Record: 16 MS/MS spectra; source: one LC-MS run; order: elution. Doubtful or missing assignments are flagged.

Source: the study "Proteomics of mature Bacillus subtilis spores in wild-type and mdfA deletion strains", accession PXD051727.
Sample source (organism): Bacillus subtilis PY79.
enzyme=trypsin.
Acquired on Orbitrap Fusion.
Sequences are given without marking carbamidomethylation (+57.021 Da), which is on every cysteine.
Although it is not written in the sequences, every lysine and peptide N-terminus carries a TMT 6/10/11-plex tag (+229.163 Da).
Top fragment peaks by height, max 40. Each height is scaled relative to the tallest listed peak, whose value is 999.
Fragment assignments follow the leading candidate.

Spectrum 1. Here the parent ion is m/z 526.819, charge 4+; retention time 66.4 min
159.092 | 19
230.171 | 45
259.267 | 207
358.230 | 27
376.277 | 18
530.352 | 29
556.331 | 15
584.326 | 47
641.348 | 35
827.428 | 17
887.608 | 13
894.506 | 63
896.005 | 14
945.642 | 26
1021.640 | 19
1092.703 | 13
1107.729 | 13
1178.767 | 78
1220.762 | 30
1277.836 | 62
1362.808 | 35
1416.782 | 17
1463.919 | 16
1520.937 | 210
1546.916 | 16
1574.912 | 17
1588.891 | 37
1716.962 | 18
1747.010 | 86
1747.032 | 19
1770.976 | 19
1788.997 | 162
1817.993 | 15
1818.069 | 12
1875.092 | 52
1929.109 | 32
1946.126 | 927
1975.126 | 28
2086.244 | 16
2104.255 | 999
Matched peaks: none
Putative peptide: none found

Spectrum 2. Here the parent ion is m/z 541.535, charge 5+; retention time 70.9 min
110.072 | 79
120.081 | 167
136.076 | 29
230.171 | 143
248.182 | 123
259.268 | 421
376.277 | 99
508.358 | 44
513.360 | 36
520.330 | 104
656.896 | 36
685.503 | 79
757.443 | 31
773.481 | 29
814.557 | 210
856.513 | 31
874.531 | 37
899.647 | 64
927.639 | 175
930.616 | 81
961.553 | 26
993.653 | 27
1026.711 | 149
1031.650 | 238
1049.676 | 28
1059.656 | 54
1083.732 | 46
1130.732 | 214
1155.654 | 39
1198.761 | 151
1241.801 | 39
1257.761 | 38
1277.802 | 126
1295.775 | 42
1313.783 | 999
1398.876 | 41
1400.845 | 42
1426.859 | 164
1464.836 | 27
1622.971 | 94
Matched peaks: y1 +K 376.277, y4 +NT(-h2o)K 930.616, y6 +VT 1130.732, y7 +F 1277.802, b3 +KVQ 814.557, b4 +L 927.639, b5 +V 1026.711, b6 +G 1083.732, b7 +D 1198.761, b8 +D 1313.783, b9 +L 1426.859, b8-H2O 1295.775, a4 899.647, a9 1398.876, immonium F 120.081, whole tag 230.171
Putative peptide: KVQLVGDDLFVTNT(-h2o)KK
How sure: 80%
Also possible: KVQLVGDDLFVT(-h2o)NTKK, probability 10%

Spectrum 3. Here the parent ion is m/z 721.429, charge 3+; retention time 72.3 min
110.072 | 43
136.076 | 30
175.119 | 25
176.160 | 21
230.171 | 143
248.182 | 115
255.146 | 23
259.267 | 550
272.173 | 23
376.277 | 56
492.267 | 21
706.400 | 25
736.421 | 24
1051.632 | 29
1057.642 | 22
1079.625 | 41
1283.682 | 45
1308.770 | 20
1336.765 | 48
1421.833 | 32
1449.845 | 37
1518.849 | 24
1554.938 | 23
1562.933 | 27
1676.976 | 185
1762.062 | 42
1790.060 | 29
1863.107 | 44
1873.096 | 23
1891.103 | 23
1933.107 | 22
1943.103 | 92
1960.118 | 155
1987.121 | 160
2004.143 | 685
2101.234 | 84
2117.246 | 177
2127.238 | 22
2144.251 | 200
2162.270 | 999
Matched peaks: y1 +R 175.119, y2 +P 272.173, b6 1079.625, b9 +AVS 1336.765, b10 +I 1449.845, b11 +L 1562.933, b12 +N 1676.976, b13 +L 1790.060, b14 +T 1891.103, y2-NH3 255.146, b14-H2O 1873.096, a6 1051.632, a9 1308.770, a13 1762.062, a14 1863.107, precursor 2162.270, whole tag 230.171
Putative peptide: GKQVGEAVSILNLTPR with a sodium ion in place of a proton (+21.982 Da) (unlocalised)
How sure: 40%

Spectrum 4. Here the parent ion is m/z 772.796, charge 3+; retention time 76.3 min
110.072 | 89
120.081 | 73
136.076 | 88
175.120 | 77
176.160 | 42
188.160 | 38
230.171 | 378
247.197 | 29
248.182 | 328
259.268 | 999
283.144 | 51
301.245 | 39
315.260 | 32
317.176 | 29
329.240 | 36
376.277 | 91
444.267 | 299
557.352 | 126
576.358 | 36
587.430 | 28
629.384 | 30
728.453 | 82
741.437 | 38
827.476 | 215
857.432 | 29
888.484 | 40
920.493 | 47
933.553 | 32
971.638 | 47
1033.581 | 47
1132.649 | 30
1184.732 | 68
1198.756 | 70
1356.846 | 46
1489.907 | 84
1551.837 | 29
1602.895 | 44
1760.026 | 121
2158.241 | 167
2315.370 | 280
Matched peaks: y1 +R 175.120, y8 827.476, y9 +K 1184.732, y14 1760.026, b1 +V 329.240, b2 +D 444.267, b3 +I 557.352, b6 +P(ox)SY 920.493, b7 +L 1033.581, b8 +V 1132.649, b9 +K 1489.907, a1 301.245, immonium Y 136.076, whole tag 230.171
Putative peptide: VDIP(ox)SYLVKPGQTIGVR
How sure: 50%

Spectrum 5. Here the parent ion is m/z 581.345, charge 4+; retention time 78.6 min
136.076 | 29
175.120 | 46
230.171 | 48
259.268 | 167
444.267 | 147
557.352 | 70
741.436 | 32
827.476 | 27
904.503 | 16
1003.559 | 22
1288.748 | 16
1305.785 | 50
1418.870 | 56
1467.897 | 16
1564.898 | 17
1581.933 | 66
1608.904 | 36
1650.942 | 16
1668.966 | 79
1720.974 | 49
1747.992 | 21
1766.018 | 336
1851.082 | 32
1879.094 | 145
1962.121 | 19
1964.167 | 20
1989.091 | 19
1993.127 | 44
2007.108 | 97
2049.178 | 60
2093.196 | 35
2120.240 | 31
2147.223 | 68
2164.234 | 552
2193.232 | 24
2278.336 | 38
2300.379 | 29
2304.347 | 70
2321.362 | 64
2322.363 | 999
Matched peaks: none
Putative peptide: no confident match

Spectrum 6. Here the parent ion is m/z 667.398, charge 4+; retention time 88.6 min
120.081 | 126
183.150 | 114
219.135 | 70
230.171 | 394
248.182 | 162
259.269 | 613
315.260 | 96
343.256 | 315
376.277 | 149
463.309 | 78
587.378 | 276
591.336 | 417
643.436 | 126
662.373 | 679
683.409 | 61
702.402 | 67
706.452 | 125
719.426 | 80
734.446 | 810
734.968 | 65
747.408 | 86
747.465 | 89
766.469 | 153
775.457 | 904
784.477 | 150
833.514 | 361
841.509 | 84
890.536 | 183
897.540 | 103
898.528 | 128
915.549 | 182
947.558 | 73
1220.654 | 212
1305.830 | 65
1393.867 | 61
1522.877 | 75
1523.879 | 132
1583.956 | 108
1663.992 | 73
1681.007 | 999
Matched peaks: none
Putative peptide: unknown

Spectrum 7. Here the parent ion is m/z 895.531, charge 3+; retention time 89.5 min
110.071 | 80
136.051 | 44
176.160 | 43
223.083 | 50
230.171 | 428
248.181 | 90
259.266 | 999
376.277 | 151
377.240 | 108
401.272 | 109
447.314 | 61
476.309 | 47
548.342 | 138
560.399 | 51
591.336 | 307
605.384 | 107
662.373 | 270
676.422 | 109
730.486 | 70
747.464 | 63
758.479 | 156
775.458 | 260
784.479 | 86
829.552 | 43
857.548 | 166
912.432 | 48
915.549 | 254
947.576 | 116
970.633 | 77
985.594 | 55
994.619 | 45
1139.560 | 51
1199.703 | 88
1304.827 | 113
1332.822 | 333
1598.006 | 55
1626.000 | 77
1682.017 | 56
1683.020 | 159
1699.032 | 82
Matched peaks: y1 +K 376.277, y6 915.549, y11 1699.032, b1 +F 377.240, b2 +V 476.309, b3 +D 591.336, b4 +A 662.373, b5 +L 775.458, b7 +PI 985.594, a5 747.464, int. PDTLK 784.479, whole tag 230.171
Putative peptide: FVDALPIPDTLKPVQQSK as its M+1 isotope
How sure: 85%
Elemental formula: C116[13C]12H210N25[15N]3O33
Explained intensity: 37%
Cleavages seen: 8 of 17
Order not shown by the fragments: P6-I7, P8-K12, P13-S17

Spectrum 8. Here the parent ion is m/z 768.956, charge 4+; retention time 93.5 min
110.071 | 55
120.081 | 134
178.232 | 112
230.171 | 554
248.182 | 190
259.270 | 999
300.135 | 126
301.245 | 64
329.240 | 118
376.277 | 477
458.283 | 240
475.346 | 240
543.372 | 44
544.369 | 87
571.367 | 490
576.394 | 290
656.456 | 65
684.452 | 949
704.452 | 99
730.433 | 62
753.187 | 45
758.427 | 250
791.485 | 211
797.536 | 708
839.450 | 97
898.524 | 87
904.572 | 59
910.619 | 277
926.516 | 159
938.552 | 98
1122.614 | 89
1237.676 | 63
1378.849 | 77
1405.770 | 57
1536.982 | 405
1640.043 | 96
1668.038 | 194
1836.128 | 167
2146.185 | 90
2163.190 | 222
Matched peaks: y1 +K 376.277, y2 +V 475.346, y3 +T 576.394, y4 +Q 704.452, y5 +S 791.485, y6 +F 938.552, y8 +PW(ox) 1237.676, y10 +PA 1405.770, y15 2163.190, b1 +V 329.240, b2 +E 458.283, b3 +I 571.367, b4 +I 684.452, b5 +I 797.536, b6 +L 910.619, b11 1668.038, b13 +PA 1836.128, y7-H2O 1122.614, a1 301.245, a3 543.372, a4 656.456, a11 1640.043, int. PW(ox) 300.135, int. PSESK 758.427, immonium F 120.081, whole tag 230.171
Putative peptide: VEIIILPSESKPAPW(ox)FSQTVK
How sure: 65%
Also possible: VEIIILPSESKPAP(ox)WFSQTVK, probability 10%

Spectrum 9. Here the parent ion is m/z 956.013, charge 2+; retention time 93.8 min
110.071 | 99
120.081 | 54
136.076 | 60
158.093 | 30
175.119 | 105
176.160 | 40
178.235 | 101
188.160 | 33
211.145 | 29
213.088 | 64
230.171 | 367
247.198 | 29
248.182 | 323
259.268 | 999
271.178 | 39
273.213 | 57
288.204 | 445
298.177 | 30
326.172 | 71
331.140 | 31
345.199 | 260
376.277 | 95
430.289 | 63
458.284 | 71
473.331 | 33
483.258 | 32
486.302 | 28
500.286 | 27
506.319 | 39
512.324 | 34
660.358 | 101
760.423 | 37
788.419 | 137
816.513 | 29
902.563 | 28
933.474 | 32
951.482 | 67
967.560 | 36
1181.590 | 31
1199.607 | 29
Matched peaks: y1 +R 175.119, y2 +I 288.204, y4 +PD 500.286, b1 +D 345.199, b2 +I 458.284, b3 +W(ox) 660.358, b4 +Q 788.419, b5 +Y 951.482, b7 +FT 1199.607, y1-NH3 158.093, y2-NH3 271.178, y4-NH3 483.258, b5-H2O 933.474, b7-H2O 1181.590, a2 430.289, a4 760.423, int. LPD 326.172, immonium F 120.081, immonium Y 136.076, whole tag 230.171
Putative peptide: DIW(ox)QYFTVLPDIR
How sure: 90%
Elemental formula: C88[13C]4H136N19[15N]O24
Explained intensity: 49%
Cleavages seen: 9 of 12
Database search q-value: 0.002
Order not shown by the fragments: F6-T7, V8-L9, P10-D11

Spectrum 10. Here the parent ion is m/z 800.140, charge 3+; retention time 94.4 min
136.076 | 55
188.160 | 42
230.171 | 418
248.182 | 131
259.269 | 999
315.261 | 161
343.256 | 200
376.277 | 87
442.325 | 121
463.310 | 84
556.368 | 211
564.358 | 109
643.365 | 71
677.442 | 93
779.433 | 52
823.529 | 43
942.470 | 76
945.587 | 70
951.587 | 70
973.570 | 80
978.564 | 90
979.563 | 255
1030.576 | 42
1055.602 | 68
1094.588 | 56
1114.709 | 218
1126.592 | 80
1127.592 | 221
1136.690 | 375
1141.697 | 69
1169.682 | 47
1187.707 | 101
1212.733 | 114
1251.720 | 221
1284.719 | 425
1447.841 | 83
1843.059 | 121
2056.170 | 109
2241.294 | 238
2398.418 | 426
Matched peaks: y1 +K 376.277, y2 +S 463.310, y3 +T 564.358, y4 +L 677.442, y9 1114.709, y10 +D(na) 1251.720, y12 +PV 1447.841, y16 1843.059, y18 +VN 2056.170, b1 +I 343.256, b2 +V 442.325, b3 +N 556.368, b6 +PLG 823.529, b7 +Q 951.587, b10 +PVD(na) 1284.719, a1 315.261, precursor 2398.418, whole tag 230.171
Putative peptide: IVNPLGQPVDGLGPILTSK + a sodium ion in place of a proton (+21.982 Da) (site open)
How sure: 90%

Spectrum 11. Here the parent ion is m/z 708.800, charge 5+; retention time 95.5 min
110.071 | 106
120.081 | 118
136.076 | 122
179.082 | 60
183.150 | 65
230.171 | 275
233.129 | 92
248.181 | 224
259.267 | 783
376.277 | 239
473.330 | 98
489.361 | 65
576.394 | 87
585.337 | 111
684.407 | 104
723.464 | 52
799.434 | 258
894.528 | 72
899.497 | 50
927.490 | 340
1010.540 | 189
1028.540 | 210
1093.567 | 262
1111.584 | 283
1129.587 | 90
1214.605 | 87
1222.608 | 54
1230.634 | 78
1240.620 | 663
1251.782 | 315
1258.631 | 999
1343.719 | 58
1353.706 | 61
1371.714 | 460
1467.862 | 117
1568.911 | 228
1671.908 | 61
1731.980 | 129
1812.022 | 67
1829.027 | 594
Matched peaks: y1 +K 376.277, y2 +I 489.361, y3 +S 576.394, y4 +F 723.464, y6 +GN 894.528, y7 +K 1251.782, y9 +TD 1467.862, y10 +T 1568.911, y11 +Y 1731.980, y12 +P 1829.027, b3 +AFH 585.337, b4 +V 684.407, b5 +D 799.434, b6 +Q 927.490, b7 +T 1028.540, b8 +T 1129.587, b9 +E 1258.631, b10 +L 1371.714, b8-H2O 1111.584, b9-H2O 1240.620, b10-H2O 1353.706, a6 899.497, a9 1230.634, a10 1343.719, immonium H 110.071, immonium F 120.081, immonium Y 136.076, whole tag 230.171
Putative peptide: AFHVDQTTELLILPYTTDKGNFSIK as its M+1 isotope
How sure: 99%
Elemental formula: C155[13C]12H263N34[15N]3O46
Explained intensity: 75%
Cleavages seen: 18 of 24
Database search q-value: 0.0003
Order not shown by the fragments: A1-H3, T17-D18, G20-N21

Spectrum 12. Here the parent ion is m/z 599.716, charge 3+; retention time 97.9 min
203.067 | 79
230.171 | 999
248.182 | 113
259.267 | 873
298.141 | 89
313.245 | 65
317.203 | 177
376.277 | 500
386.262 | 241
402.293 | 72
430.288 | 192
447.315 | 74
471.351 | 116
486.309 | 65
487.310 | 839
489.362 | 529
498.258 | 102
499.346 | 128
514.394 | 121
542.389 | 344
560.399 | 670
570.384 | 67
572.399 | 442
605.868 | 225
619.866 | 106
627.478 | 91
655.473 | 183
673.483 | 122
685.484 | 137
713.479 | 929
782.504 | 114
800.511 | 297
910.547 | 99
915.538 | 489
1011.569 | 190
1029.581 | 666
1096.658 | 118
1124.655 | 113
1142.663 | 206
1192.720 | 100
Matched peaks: none
Putative peptide: unidentified

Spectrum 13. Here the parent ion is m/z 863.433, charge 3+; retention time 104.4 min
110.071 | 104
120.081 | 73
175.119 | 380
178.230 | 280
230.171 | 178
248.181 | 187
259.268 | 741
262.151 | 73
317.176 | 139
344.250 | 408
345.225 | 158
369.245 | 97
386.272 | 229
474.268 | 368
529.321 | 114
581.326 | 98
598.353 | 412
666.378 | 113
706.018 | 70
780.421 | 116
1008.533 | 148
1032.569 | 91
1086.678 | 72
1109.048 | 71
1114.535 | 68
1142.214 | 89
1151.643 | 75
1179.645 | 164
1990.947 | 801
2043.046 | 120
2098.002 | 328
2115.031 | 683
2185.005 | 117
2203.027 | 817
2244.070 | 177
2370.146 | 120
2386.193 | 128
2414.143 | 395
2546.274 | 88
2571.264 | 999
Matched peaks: y1 +R 175.119, y3 +VA 345.225, y4 +E 474.268, y16 1990.947, y18 +PD 2203.027, b1 +R 386.272, b3 +PD 598.353, b7 1032.569, b8 +F 1179.645, b15 2115.031, b16 +E 2244.070, y18-H2O 2185.005, b3-NH3 581.326, b15-NH3 2098.002, a8 1151.643, immonium F 120.081, whole tag 230.171
Putative peptide: RPDYISAFWNVVNWDEVAR plus a sodium ion in place of a proton (+21.982 Da), site not determined
How sure: 40%

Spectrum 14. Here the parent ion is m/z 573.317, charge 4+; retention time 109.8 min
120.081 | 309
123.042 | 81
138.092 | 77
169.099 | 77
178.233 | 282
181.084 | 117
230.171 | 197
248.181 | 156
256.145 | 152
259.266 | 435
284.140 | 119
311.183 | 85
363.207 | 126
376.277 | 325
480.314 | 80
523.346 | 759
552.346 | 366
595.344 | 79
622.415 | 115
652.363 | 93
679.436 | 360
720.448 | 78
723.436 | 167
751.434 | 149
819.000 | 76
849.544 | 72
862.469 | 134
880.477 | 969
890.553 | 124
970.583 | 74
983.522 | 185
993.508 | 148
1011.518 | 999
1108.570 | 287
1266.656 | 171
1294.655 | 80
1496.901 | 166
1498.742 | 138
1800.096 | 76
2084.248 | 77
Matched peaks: y1 +K 376.277, y2 +F 523.346, y3 +V 622.415, y4 +G 679.436, y6 +GL 849.544, b2 +LH 480.314, b3 +N(deam) 595.344, b4 +G 652.363, b5 +V 751.434, b6 +E 880.477, b7 +M 1011.518, b8 +P 1108.570, b9 +W 1294.655, b11 +FG 1498.742, b6-H2O 862.469, b7-H2O 993.508, a5 723.436, a7 983.522, a9 1266.656, int. PW-CO 256.145, int. PW 284.140, immonium F 120.081, whole tag 230.171
Putative peptide: LHN(deam)GVEMPWFGLGVFK
How sure: 99%
Elemental formula: C104[13C]8H166N22[15N]2O25S
Explained intensity: 71%
Cleavages seen: 14 of 15
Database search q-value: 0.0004
Order not shown by the fragments: L1-H2

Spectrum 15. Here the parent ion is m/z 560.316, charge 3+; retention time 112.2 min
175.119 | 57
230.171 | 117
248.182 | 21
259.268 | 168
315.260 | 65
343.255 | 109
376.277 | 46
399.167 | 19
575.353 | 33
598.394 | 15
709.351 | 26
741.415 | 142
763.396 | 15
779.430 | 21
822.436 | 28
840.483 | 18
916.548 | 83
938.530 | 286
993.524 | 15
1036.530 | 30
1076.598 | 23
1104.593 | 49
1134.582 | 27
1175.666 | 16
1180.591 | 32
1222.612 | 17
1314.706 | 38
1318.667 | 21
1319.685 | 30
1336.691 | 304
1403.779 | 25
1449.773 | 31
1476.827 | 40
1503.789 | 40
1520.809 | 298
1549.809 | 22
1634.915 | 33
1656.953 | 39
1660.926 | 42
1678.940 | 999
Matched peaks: y1 +R 175.119, y5 575.353, y8 +VLE(na) 938.530, y11 +PWD 1336.691, b1 +I 343.255, b4 +PWD 741.415, b5 +V 840.483, b7 +LE(na) 1104.593, b10 +VIS 1403.779, y6-NH3 709.351, y7-NH3 822.436, y9-NH3 1036.530, y10-NH3 1222.612, a1 315.260, a3 598.394, a7 1076.598, precursor 1678.940, int. PWD 399.167, whole tag 230.171
Putative peptide: IPWDVLEVISTR + a sodium ion in place of a proton (+21.982 Da) (site open)
How sure: 90%

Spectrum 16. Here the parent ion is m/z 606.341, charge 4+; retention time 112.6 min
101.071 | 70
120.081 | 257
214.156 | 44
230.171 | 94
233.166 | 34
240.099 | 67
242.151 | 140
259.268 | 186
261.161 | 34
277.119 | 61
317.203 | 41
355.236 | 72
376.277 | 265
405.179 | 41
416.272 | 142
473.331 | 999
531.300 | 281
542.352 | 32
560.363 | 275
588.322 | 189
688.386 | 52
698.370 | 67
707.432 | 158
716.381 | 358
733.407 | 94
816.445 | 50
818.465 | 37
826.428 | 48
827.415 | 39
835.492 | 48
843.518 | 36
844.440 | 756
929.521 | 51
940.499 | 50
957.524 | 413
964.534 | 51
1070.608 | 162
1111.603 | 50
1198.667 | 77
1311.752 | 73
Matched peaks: y1 +K 376.277, y2 +P 473.331, y3 +S 560.363, y4 +F 707.432, y5 +Q 835.492, y6 +E 964.534, y7 +F 1111.603, b1 +S 317.203, b2 +V 416.272, b3 +N(deam) 531.300, b4 +G 588.322, b5 +Q 716.381, b6 +Q 844.440, b7 +I 957.524, b8 +I 1070.608, b9 +Q 1198.667, b10 +L 1311.752, y3-H2O 542.352, y5-NH3 818.465, b5-H2O 698.370, b6-H2O 826.428, b6-NH3 827.415, b7-NH3 940.499, a5 688.386, a6 816.445, int. QI-CO 214.156, int. LF-CO 233.166, int. QI 242.151, int. LF 261.161, int. FE 277.119, int. QII 355.236, int. FEQ 405.179, immonium Q 101.071, immonium F 120.081, whole tag 230.171
Putative peptide: SVN(deam)GQQIIQLFEQFSPK
How sure: 99%
Elemental formula: C105[13C]8H178N24[15N]2O32
Explained intensity: 93%
Cleavages seen: 16 of 16
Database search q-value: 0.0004
Order not shown by the fragments: none